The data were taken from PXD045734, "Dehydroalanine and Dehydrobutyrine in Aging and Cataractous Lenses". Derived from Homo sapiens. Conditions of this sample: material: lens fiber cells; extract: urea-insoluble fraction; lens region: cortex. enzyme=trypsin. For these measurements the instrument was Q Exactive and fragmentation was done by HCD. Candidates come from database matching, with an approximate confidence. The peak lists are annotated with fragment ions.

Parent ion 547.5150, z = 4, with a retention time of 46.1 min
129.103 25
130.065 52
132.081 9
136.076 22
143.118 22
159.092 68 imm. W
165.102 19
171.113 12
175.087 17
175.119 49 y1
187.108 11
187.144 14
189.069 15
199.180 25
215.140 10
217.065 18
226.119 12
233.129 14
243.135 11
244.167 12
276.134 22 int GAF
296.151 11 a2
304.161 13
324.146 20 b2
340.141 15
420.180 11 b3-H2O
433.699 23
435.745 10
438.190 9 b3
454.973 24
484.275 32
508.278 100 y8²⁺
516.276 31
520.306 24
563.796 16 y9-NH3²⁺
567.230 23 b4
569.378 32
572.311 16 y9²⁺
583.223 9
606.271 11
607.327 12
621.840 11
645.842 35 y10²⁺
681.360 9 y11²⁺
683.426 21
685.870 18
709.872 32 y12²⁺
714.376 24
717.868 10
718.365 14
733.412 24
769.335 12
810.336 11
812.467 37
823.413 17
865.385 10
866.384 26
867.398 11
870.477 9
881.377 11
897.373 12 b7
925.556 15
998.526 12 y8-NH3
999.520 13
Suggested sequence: HWNEW[+15.9949]GAFQPQMQSLRR
ID confidence: 0.70
Observed mass: 2186.031 Da